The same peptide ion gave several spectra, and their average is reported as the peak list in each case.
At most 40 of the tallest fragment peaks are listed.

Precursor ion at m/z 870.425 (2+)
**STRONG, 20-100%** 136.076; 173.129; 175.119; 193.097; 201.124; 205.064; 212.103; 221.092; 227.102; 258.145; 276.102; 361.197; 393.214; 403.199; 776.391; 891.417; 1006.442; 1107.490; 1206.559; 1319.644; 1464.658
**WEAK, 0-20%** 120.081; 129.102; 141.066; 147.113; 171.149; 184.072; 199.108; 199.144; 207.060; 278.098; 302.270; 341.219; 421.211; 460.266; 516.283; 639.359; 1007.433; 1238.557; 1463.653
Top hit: SIGYLVTDDNAMVWR
Reliability: almost certain, 99%
PTMs: none | Intensity explained: 61% | Cleavages seen: 11 of 14 | Source protein: Iron-sulfur cluster carrier protein (mrp, P0AF08) | Location: 182-196 | Taxon: Escherichia coli | Order taken from the database: S1-I2, N10-M12
Annotation: immonium Y at 136.076, a2 at 173.129, y1 at 175.119, GY-CO internal at 193.097, b2 at 201.124, GY internal at 221.092, b3 at 258.145, y2 at 361.197, a4 at 393.214, b4-H2O at 403.199, b4 at 421.211, y3 at 460.266, b5-H2O at 516.283, y6 at 776.391, y7 at 891.417, y8 at 1006.442, y8 M+1 at 1007.433, y9 at 1107.490, y10 at 1206.559, y11 at 1319.644

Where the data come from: Sample: Escherichia coli. Frag. method: HCD.